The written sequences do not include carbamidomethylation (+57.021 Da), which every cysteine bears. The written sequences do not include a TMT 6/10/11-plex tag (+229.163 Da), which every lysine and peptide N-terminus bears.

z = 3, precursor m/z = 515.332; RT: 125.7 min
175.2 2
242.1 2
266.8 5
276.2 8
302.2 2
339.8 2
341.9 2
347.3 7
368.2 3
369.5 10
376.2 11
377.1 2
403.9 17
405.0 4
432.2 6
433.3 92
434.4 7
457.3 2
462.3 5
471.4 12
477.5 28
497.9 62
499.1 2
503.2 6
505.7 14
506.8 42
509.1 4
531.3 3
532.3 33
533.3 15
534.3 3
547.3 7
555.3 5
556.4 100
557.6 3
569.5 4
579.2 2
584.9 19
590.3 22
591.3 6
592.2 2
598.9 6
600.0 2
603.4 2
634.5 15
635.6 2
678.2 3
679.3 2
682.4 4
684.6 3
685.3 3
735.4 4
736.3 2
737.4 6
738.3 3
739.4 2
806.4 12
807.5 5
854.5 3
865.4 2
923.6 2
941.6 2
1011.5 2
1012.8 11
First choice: IILLGDSAVGK
Confidence: low
Other contenders: LLLIGDSAVGK [low]
These differ only by I and L, which have the same mass.
Peak labels (top candidate):
* 266.8 = y3++
* 376.2 = y1
* 377.1 = y1 isotope
* 433.3 = y2
* 434.4 = y2 isotope
* 471.4 = b7++
* 497.9 = b8-H2O++
* 506.8 = b8++
* 532.3 = y3
* 533.3 = y3 isotope
* 556.4 = b9++
* 569.5 = b3
* 584.9 = b10++
* 603.4 = y4
* 682.4 = b4
* 854.5 = b6
* 923.6 = b7-H2O
* 941.6 = b7
* 1012.8 = b8

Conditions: Material from Paratrimastix pyriformis was analysed. Conditions of this sample: material: cells; tmt channels: differential centrifugation subcellular fractions (LOPIT). The proteins were cleaved with trypsin. The instrument was Orbitrap Fusion, and the fragmentation method was CID. Low-resolution MS/MS; allow 0.5 m/z on fragment masses.